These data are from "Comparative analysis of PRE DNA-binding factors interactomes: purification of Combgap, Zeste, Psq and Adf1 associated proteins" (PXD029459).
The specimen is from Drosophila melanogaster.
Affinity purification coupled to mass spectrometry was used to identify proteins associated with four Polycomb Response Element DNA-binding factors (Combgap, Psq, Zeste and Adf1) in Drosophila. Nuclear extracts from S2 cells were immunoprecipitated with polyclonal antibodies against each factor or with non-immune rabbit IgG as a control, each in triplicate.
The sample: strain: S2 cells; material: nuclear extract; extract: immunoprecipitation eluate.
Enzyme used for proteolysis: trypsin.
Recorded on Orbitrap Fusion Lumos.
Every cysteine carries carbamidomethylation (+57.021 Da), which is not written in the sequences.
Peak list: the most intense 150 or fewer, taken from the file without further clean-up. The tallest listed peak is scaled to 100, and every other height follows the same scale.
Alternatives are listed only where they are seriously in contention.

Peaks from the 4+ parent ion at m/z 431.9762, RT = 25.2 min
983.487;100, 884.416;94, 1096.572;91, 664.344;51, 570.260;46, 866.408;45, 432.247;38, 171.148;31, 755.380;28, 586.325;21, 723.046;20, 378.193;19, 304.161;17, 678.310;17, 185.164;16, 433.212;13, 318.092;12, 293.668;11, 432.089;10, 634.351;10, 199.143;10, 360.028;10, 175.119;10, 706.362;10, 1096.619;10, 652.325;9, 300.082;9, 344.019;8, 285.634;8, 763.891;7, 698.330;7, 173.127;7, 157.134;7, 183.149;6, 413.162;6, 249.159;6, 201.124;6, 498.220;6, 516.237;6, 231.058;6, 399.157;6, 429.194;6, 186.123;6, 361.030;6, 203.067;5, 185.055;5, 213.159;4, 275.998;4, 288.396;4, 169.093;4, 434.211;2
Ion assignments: y8 at 983.487 | y7 at 884.416 | y9 at 1096.572 | y4 at 570.260 | y7-H2O at 866.408 | a2 at 171.148 | y6 at 755.380 | y6²⁺ at 378.193 | y2 at 304.161 | internal LV-CO at 185.164 | internal DDS at 318.092 | b2 at 199.143 | y1 at 175.119 | y12²⁺ at 706.362 | internal DDS-H2O at 300.082 | y4²⁺ at 285.634 | internal SI-CO at 173.127 | internal SI at 201.124 | b5-H2O at 498.220 | b4 at 429.194 | internal GK at 186.123 | internal DS at 203.067 | internal DS-H2O at 185.055 | internal LV at 213.159
Interpretation: VVDDSILVEGKHEER - 99%
Modified residues: none | Precursor mass error: +0.9 ppm | Share of listed intensity explained: 66% | Bonds covered: 10 of 14 | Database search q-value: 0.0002 | Protein: Heat shock protein 26 (Hsp26, P02517) | Neutral mass: 1723.876 Da